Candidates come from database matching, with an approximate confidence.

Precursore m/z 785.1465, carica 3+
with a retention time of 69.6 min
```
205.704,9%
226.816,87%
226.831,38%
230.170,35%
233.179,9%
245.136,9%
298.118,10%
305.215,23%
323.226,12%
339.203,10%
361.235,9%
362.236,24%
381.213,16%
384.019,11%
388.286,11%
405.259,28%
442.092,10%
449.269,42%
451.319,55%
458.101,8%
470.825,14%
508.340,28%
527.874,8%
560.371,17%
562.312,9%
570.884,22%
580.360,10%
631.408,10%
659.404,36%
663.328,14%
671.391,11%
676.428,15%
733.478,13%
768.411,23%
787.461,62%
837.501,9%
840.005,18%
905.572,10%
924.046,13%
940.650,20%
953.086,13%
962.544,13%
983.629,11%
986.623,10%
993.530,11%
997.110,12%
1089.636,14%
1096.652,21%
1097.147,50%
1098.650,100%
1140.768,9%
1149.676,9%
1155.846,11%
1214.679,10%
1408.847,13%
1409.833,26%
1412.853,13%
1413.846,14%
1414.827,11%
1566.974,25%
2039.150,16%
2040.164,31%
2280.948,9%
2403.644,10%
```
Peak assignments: cleaved tag at 305.215; internal PIQ at 339.203; b1 at 362.236; b2 at 449.269; y1 at 451.319; y3(2+) at 470.825; y2 at 508.340; y5(2+) at 570.884; a4 at 631.408; b4 at 659.404; y7-17(2+) at 676.428; b5 at 787.461; y3 at 940.650; y12(2+) at 953.086; b8 at 1098.650; y5 at 1140.768; y9 at 1566.974
Candidate: [+304.2071]-GSPIQPTLDSLK[+304.2071]GK[+304.2071]
Certainty: 99%
Formula: C87[13C]21H184N20[15N]6O30; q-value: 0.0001; Measured neutral mass: 2352.418 Da; Order taken from the database: P3-I4, P6-L8, S10-L11

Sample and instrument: Digest: trypsin. Source instrument: Orbitrap Fusion Lumos.